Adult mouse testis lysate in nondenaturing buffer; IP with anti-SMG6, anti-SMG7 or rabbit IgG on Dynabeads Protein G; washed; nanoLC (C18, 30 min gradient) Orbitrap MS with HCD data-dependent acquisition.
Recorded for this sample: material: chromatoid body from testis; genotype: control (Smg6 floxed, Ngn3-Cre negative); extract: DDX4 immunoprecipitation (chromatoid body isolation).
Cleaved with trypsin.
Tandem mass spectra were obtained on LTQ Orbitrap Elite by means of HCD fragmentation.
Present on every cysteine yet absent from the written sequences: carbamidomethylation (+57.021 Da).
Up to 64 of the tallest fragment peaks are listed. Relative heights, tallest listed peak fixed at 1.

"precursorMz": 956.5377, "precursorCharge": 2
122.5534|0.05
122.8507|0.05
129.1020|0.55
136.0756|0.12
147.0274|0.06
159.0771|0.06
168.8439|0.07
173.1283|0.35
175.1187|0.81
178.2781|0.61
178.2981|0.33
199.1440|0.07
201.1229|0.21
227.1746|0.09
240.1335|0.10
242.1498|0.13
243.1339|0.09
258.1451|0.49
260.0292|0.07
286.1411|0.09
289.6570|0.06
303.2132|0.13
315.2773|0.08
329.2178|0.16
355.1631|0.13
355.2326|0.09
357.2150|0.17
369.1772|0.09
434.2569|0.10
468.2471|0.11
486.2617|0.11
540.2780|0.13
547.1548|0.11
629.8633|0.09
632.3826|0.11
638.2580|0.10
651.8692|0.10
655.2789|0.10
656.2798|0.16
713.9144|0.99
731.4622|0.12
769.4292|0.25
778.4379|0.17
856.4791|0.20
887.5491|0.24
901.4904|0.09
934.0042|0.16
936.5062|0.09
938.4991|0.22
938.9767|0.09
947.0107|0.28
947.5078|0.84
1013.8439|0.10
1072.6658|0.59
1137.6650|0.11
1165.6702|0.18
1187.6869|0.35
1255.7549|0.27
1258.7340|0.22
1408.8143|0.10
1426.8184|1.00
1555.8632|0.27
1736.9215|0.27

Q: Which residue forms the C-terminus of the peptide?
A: Arginine, i.e. R.

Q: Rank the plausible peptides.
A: TVGVEPAADGKGVVVVMKR
Confidence: 99%

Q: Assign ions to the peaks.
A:
a(2): 173.1283
y(1): 175.1187
int VV: 199.1440
b(2): 201.1229
b(3)-H2O: 240.1335
b(3): 258.1451
int GVE: 286.1411
y(2): 303.2132
a(4): 329.2178
int PAAD: 355.1631
int GVVV: 355.2326
b(4): 357.2150
int EPAA: 369.1772
y(3): 434.2569
b(5)-H2O: 468.2471
b(5): 486.2617
int PAADGK: 540.2780
y(12)^2: 629.8633
y(5): 632.3826
y(14)^2: 713.9144
y(6): 731.4622
y(15)-H2O^2: 769.4292
y(15)^2: 778.4379
y(17)^2: 856.4791
y(8): 887.5491
y(10): 1072.6658
y(11): 1187.6869
y(12): 1258.7340
y(14)-H2O: 1408.8143
y(14): 1426.8184
y(15): 1555.8632

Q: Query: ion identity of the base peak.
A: The m/z 1426.8184 peak is y(14), meaning the last 14 residues (PAADGKGVVVVMKR), charge 1+.

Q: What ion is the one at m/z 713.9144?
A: Identity of m/z 713.9144: y(14)^2 - the last 14 residues (PAADGKGVVVVMKR), charge 2+.

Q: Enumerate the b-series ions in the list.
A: b2, b3, b4 and b5.